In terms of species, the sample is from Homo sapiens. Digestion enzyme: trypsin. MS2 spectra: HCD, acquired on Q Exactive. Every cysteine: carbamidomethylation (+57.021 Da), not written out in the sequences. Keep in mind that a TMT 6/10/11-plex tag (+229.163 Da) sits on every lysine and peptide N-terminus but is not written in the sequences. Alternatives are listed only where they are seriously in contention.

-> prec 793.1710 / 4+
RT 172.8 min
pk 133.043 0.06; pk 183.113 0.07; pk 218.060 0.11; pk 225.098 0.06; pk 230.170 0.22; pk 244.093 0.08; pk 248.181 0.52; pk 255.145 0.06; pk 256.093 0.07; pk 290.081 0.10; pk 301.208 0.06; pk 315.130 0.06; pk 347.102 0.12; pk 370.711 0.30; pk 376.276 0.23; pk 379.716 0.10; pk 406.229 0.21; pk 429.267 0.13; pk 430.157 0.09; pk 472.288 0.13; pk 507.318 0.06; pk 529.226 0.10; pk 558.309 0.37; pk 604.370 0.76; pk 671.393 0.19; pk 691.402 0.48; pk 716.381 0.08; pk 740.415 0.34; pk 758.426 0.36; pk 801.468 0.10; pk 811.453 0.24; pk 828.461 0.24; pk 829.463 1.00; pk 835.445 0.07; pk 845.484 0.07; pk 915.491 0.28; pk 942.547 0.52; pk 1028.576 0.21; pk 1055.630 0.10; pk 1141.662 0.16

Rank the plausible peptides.
AQELSALLGCEVDADQVILSHSPMK
Confidence in the match: 99%

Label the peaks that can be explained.
829.463 [b6] | 604.370 [y3] | 942.547 [b7] | 691.402 [y4] | 558.309 [b3] | 758.426 [b5] | 740.415 [b5-H2O] | 915.491 [y6] | 811.453 [b6-H2O] | 828.461 [y5] | 376.276 [y1] | 230.170 [intact tag] | 1028.576 [y7] | 671.393 [b4] | 1141.662 [y8] | 429.267 [b2] | 347.102 [internal GCE] | 218.060 [internal GC] | 801.468 [a6] | 290.081 [internal CE] | 1055.630 [b8] | 430.157 [internal DADQ] | 244.093 [internal DQ] | 835.445 [y13 2+] | 133.043 [Imm-C(cam)] | 225.098 [internal SH] | 301.208 [b1] | 507.318 [y2] | 315.130 [internal ADQ]

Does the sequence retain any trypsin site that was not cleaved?
There are none.

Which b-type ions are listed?
b1, b2, b3, b4, b5, b6, b7 and b8.